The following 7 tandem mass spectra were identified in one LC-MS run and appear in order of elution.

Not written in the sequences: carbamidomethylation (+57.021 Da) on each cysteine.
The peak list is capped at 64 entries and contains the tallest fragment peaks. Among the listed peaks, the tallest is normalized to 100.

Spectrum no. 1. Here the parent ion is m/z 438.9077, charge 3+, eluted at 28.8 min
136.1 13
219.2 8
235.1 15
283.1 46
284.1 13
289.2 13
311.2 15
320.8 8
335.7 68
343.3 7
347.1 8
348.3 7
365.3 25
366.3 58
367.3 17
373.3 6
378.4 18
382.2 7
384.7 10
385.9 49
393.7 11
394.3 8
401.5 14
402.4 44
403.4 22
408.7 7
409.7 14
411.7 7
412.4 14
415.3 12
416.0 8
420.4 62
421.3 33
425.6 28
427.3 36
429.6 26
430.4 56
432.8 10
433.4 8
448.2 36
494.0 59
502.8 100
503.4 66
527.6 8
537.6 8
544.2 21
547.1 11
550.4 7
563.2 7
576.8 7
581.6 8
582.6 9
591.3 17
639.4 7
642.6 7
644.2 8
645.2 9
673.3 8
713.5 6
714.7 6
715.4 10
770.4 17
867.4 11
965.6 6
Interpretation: YFHPPAHLQAK[Label:13C(6)]
Confidence in the match: 98%
Other possibilities: none close
Calculated mass: 1313.6976 Da
Mass error: +2.8 ppm
Bonds covered: 7 of 10
Labelled peaks:
136.1 13 unknown
219.2 8 unknown
235.1 15 unknown
283.1 46 a2
284.1 13 unknown
289.2 13 unknown
311.2 15 b2
320.8 8 unknown
335.7 68 y9(3+)
343.3 7 unknown
347.1 8 unknown
348.3 7 unknown
365.3 25 unknown
366.3 58 unknown
367.3 17 unknown
373.3 6 unknown
378.4 18 unknown
382.2 7 unknown
384.7 10 y10(3+)
385.9 49 y7(2+)
393.7 11 unknown
394.3 8 unknown
401.5 14 unknown
402.4 44 unknown
403.4 22 unknown
408.7 7 unknown
409.7 14 unknown
411.7 7 unknown
412.4 14 unknown
415.3 12 unknown
416.0 8 unknown
420.4 62 a3
421.3 33 unknown
425.6 28 unknown
427.3 36 unknown
429.6 26 unknown
430.4 56 unknown
432.8 10 unknown
433.4 8 unknown
448.2 36 b3
494.0 59 unknown
502.8 100 y9(2+)
503.4 66 unknown
527.6 8 unknown
537.6 8 unknown
544.2 21 unknown
547.1 11 unknown
550.4 7 unknown
563.2 7 unknown
576.8 7 unknown
581.6 8 b10(2+)
582.6 9 unknown
591.3 17 unknown
639.4 7 unknown
642.6 7 unknown
644.2 8 unknown
645.2 9 unknown
673.3 8 y6
713.5 6 b6
714.7 6 unknown
715.4 10 unknown
770.4 17 y7
867.4 11 y8
965.6 6 unknown

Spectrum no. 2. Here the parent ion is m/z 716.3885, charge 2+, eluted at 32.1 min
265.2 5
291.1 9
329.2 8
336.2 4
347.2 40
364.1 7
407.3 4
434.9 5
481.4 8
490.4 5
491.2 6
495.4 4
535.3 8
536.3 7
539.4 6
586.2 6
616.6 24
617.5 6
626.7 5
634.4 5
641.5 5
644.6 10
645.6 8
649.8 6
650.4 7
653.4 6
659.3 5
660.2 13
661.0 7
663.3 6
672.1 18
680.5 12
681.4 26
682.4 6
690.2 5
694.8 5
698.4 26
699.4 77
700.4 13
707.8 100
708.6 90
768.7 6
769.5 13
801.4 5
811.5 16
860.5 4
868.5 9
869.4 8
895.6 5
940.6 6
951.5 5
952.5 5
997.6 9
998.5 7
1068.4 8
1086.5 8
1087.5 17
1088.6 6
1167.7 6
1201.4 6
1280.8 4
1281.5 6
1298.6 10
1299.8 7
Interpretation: LSYAEVCQK[Label:13C(6)]PPK[Label:13C(6)]
Confidence in the match: 99%
Other possibilities: none close
Calculated mass: 1430.7630 Da
Mass error: -0.4 ppm
Bonds covered: 8 of 11
From protein: La-related protein 4 (Larp4, Q8BWW4)
Labelled peaks:
265.2 5 unknown
291.1 9 unknown
329.2 8 y3-H2O
336.2 4 a3
347.2 40 y3
364.1 7 b3
407.3 4 a4
434.9 5 y7(2+)
481.4 8 y4
490.4 5 unknown
491.2 6 unknown
495.4 4 unknown
535.3 8 unknown
536.3 7 unknown
539.4 6 unknown
586.2 6 unknown
616.6 24 y10(2+)
617.5 6 unknown
626.7 5 unknown
634.4 5 unknown
641.5 5 unknown
644.6 10 unknown
645.6 8 unknown
649.8 6 unknown
650.4 7 unknown
653.4 6 unknown
659.3 5 unknown
660.2 13 y11(2+)
661.0 7 unknown
663.3 6 b6
672.1 18 unknown
680.5 12 unknown
681.4 26 unknown
682.4 6 unknown
690.2 5 unknown
694.8 5 unknown
698.4 26 unknown
699.4 77 unknown
700.4 13 unknown
707.8 100 prec-H2O(2+)
708.6 90 unknown
768.7 6 unknown
769.5 13 y6
801.4 5 unknown
811.5 16 unknown
860.5 4 unknown
868.5 9 y7
869.4 8 unknown
895.6 5 unknown
940.6 6 unknown
951.5 5 b8
952.5 5 unknown
997.6 9 y8
998.5 7 y8 13C
1068.4 8 unknown
1086.5 8 unknown
1087.5 17 unknown
1088.6 6 unknown
1167.7 6 unknown
1201.4 6 unknown
1280.8 4 unknown
1281.5 6 unknown
1298.6 10 unknown
1299.8 7 unknown

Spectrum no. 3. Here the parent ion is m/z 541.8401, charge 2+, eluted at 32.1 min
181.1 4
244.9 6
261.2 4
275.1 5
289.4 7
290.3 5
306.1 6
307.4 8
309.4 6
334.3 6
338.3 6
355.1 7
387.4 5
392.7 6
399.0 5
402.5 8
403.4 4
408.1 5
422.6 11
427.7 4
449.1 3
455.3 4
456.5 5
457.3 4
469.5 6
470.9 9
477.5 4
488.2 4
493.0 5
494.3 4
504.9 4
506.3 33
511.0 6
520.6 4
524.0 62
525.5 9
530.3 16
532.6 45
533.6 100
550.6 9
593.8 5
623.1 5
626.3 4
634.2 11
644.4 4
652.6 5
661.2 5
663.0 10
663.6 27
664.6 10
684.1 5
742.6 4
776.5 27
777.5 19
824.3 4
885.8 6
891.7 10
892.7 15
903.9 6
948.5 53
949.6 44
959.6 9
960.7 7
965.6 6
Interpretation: K[Label:13C(6)]GDIIQLQR[Label:13C(6)]
Confidence in the match: 99%
Other possibilities: none close
Calculated mass: 1081.6647 Da
Mass error: +0.9 ppm
Bonds covered: 7 of 8
From protein: Bifunctional glutamate/proline--tRNA ligase (Eprs1, Q8CGC7)
Labelled peaks:
181.1 4 unknown
244.9 6 unknown
261.2 4 unknown
275.1 5 unknown
289.4 7 b3-H2O
290.3 5 unknown
306.1 6 unknown
307.4 8 b3
309.4 6 y2
334.3 6 unknown
338.3 6 unknown
355.1 7 unknown
387.4 5 unknown
392.7 6 unknown
399.0 5 unknown
402.5 8 b4-H2O
403.4 4 unknown
408.1 5 unknown
422.6 11 y3
427.7 4 unknown
449.1 3 unknown
455.3 4 unknown
456.5 5 unknown
457.3 4 unknown
469.5 6 unknown
470.9 9 unknown
477.5 4 unknown
488.2 4 unknown
493.0 5 unknown
494.3 4 unknown
504.9 4 unknown
506.3 33 unknown
511.0 6 unknown
520.6 4 unknown
524.0 62 unknown
525.5 9 unknown
530.3 16 unknown
532.6 45 prec-H2O(2+)
533.6 100 unknown
550.6 9 y4
593.8 5 unknown
623.1 5 unknown
626.3 4 unknown
634.2 11 unknown
644.4 4 unknown
652.6 5 unknown
661.2 5 unknown
663.0 10 unknown
663.6 27 y5
664.6 10 y5 13C
684.1 5 unknown
742.6 4 unknown
776.5 27 y6
777.5 19 unknown
824.3 4 unknown
885.8 6 b8-NH3
891.7 10 y7
892.7 15 unknown
903.9 6 unknown
948.5 53 y8
949.6 44 unknown
959.6 9 unknown
960.7 7 unknown
965.6 6 unknown

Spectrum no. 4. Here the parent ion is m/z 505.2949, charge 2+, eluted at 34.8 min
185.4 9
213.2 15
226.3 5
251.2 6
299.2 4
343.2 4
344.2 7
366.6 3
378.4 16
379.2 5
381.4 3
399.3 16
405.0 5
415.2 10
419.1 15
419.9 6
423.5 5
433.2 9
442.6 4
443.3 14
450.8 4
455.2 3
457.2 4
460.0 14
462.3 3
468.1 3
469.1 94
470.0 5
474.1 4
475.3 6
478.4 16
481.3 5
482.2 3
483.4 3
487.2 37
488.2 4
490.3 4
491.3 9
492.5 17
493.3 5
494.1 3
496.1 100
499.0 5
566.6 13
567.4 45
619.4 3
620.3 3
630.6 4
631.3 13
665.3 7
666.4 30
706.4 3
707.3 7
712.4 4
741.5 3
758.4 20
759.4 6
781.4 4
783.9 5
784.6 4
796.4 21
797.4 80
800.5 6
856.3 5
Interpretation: VIMVGSGGVGK[Label:13C(6)]
Confidence in the match: 99%
Other possibilities: none close
Calculated mass: 1008.5733 Da
Mass error: +1.9 ppm
Bonds covered: 4 of 10
Labelled peaks:
185.4 9 unknown
213.2 15 b2
226.3 5 unknown
251.2 6 unknown
299.2 4 unknown
343.2 4 unknown
344.2 7 b3
366.6 3 unknown
378.4 16 unknown
379.2 5 unknown
381.4 3 unknown
399.3 16 y9(2+)
405.0 5 unknown
415.2 10 a4
419.1 15 unknown
419.9 6 unknown
423.5 5 unknown
433.2 9 unknown
442.6 4 unknown
443.3 14 b4
450.8 4 unknown
455.2 3 unknown
457.2 4 unknown
460.0 14 unknown
462.3 3 unknown
468.1 3 unknown
469.1 94 unknown
470.0 5 unknown
474.1 4 unknown
475.3 6 unknown
478.4 16 unknown
481.3 5 unknown
482.2 3 unknown
483.4 3 unknown
487.2 37 unknown
488.2 4 unknown
490.3 4 unknown
491.3 9 unknown
492.5 17 unknown
493.3 5 unknown
494.1 3 unknown
496.1 100 prec-H2O(2+)
499.0 5 unknown
566.6 13 unknown
567.4 45 y7
619.4 3 unknown
620.3 3 unknown
630.6 4 unknown
631.3 13 unknown
665.3 7 unknown
666.4 30 y8
706.4 3 unknown
707.3 7 unknown
712.4 4 unknown
741.5 3 unknown
758.4 20 unknown
759.4 6 unknown
781.4 4 unknown
783.9 5 unknown
784.6 4 unknown
796.4 21 unknown
797.4 80 y9
800.5 6 b9
856.3 5 unknown

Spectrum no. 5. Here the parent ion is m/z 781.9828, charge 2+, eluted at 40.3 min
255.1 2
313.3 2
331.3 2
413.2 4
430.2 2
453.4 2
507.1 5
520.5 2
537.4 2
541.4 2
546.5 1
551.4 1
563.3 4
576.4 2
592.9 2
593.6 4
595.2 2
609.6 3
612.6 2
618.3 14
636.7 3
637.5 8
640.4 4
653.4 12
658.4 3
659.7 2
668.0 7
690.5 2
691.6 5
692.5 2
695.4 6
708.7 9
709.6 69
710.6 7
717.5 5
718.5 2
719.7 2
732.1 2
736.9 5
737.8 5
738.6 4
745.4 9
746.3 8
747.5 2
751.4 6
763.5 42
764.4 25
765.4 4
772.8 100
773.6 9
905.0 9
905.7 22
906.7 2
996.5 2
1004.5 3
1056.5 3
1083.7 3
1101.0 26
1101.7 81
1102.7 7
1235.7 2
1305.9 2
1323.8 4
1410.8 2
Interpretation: EVVK[Label:13C(6)]PVPITSPAVSK[Label:13C(6)]
Confidence in the match: 99%
Other possibilities: none close
Calculated mass: 1561.9482 Da
Mass error: +1.8 ppm
Bonds covered: 10 of 14
From protein: PDZ and LIM domain protein 5 (Pdlim5, Q8CI51)
Labelled peaks:
255.1 2 unknown
313.3 2 unknown
331.3 2 unknown
413.2 4 unknown
430.2 2 unknown
453.4 2 unknown
507.1 5 unknown
520.5 2 unknown
537.4 2 unknown
541.4 2 b5-H2O
546.5 1 unknown
551.4 1 unknown
563.3 4 unknown
576.4 2 unknown
592.9 2 unknown
593.6 4 unknown
595.2 2 unknown
609.6 3 unknown
612.6 2 unknown
618.3 14 y12(2+)
636.7 3 unknown
637.5 8 unknown
640.4 4 b6-H2O
653.4 12 b13-H2O(2+)
658.4 3 b6
659.7 2 unknown
668.0 7 y13(2+)
690.5 2 unknown
691.6 5 unknown
692.5 2 unknown
695.4 6 y7
708.7 9 y14-H2O(2+)
709.6 69 unknown
710.6 7 unknown
717.5 5 y14(2+)
718.5 2 unknown
719.7 2 unknown
732.1 2 unknown
736.9 5 unknown
737.8 5 unknown
738.6 4 b7-NH3
745.4 9 unknown
746.3 8 unknown
747.5 2 unknown
751.4 6 unknown
763.5 42 unknown
764.4 25 unknown
765.4 4 unknown
772.8 100 prec-H2O(2+)
773.6 9 unknown
905.0 9 unknown
905.7 22 y9
906.7 2 y9 13C
996.5 2 unknown
1004.5 3 y10
1056.5 3 b10
1083.7 3 y11-H2O
1101.0 26 unknown
1101.7 81 y11
1102.7 7 y11 13C
1235.7 2 y12
1305.9 2 b13-H2O
1323.8 4 b13
1410.8 2 b14

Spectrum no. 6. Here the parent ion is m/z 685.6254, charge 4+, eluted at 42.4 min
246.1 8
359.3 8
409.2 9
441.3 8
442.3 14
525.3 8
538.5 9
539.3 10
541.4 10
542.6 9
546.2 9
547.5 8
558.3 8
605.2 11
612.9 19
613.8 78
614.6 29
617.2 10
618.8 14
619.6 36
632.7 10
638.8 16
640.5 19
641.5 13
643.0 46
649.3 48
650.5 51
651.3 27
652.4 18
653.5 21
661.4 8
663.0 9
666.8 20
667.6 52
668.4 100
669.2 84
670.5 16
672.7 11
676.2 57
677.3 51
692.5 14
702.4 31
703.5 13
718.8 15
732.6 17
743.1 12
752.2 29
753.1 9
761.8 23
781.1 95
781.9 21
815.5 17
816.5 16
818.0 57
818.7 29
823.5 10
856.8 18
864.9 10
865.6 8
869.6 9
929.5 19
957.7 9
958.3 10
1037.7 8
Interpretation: ATVQGAQHVFQHVVPQEGK[Label:13C(6)]PVTNQK[Label:13C(6)]
Confidence in the match: 99%
Other possibilities: none close
Calculated mass: 2738.4655 Da
Mass error: +2.5 ppm
Bonds covered: 8 of 24
From protein: Bleomycin hydrolase (Blmh, Q8R016)
Labelled peaks:
246.1 8 unknown
359.3 8 unknown
409.2 9 unknown
441.3 8 unknown
442.3 14 unknown
525.3 8 y14(3+)
538.5 9 unknown
539.3 10 unknown
541.4 10 unknown
542.6 9 unknown
546.2 9 unknown
547.5 8 unknown
558.3 8 unknown
605.2 11 unknown
612.9 19 unknown
613.8 78 unknown
614.6 29 unknown
617.2 10 unknown
618.8 14 unknown
619.6 36 y11(2+) or b17(3+)
632.7 10 unknown
638.8 16 unknown
640.5 19 unknown
641.5 13 unknown
643.0 46 unknown
649.3 48 unknown
650.5 51 unknown
651.3 27 unknown
652.4 18 unknown
653.5 21 unknown
661.4 8 unknown
663.0 9 unknown
666.8 20 unknown
667.6 52 unknown
668.4 100 unknown
669.2 84 unknown
670.5 16 unknown
672.7 11 unknown
676.2 57 unknown
677.3 51 unknown
692.5 14 y6
702.4 31 b13(2+)
703.5 13 unknown
718.8 15 y13(2+)
732.6 17 unknown
743.1 12 unknown
752.2 29 b14(2+)
753.1 9 unknown
761.8 23 unknown
781.1 95 y21(3+)
781.9 21 unknown
815.5 17 unknown
816.5 16 unknown
818.0 57 unknown
818.7 29 unknown
823.5 10 unknown
856.8 18 y23(3+)
864.9 10 unknown
865.6 8 y8-H2O
869.6 9 unknown
929.5 19 unknown
957.7 9 b18(2+)
958.3 10 unknown
1037.7 8 unknown

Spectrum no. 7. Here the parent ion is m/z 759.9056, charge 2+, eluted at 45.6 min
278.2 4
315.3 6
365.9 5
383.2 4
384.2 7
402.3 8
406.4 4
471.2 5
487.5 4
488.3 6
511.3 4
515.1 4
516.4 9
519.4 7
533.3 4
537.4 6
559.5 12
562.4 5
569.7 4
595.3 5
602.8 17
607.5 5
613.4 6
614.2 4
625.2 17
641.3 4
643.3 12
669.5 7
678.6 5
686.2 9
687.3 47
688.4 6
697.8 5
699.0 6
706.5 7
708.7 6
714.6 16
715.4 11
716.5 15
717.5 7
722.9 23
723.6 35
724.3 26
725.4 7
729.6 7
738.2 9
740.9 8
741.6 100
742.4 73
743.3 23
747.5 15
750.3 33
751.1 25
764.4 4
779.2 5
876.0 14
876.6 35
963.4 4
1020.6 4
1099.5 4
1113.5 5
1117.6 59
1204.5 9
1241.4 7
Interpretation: AGSVSPGSPPYLQPR[Label:13C(6)]
Confidence in the match: 99%
Other possibilities: none close
Calculated mass: 1517.7934 Da
Mass error: +2.2 ppm
Bonds covered: 10 of 14
From protein: Tensin-2 (Tns2, Q8CGB6)
Labelled peaks:
278.2 4 y2
315.3 6 b4
365.9 5 unknown
383.2 4 unknown
384.2 7 b5-H2O
402.3 8 b5
406.4 4 y3
471.2 5 a6
487.5 4 unknown
488.3 6 unknown
511.3 4 unknown
515.1 4 unknown
516.4 9 unknown
519.4 7 y4
533.3 4 unknown
537.4 6 unknown
559.5 12 y10(2+)
562.4 5 unknown
569.7 4 unknown
595.3 5 unknown
602.8 17 y11(2+)
607.5 5 unknown
613.4 6 unknown
614.2 4 unknown
625.2 17 b8-H2O
641.3 4 unknown
643.3 12 b8
669.5 7 unknown
678.6 5 unknown
686.2 9 unknown
687.3 47 unknown
688.4 6 unknown
697.8 5 unknown
699.0 6 unknown
706.5 7 unknown
708.7 6 unknown
714.6 16 unknown
715.4 11 unknown
716.5 15 unknown
717.5 7 unknown
722.9 23 unknown
723.6 35 unknown
724.3 26 y14(2+)
725.4 7 unknown
729.6 7 unknown
738.2 9 unknown
740.9 8 unknown
741.6 100 unknown
742.4 73 unknown
743.3 23 unknown
747.5 15 unknown
750.3 33 unknown
751.1 25 prec-H2O(2+)
764.4 4 unknown
779.2 5 y6
876.0 14 unknown
876.6 35 y7
963.4 4 y8
1020.6 4 y9
1099.5 4 y10-H2O
1113.5 5 b12
1117.6 59 y10
1204.5 9 y11
1241.4 7 b13

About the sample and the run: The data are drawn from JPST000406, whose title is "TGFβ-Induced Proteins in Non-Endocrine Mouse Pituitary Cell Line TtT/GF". The analysed material came from Mus musculus. The sample: strain: TtT/GF; material: cultured cells; silac mix: vehicle (light) and SB431542 TGFβ receptor I inhibitor (heavy); fraction: fraction 22. The digesting enzyme was trypsin. Run on LTQ Orbitrap. The fragment scans are low resolution (about ±0.5 m/z).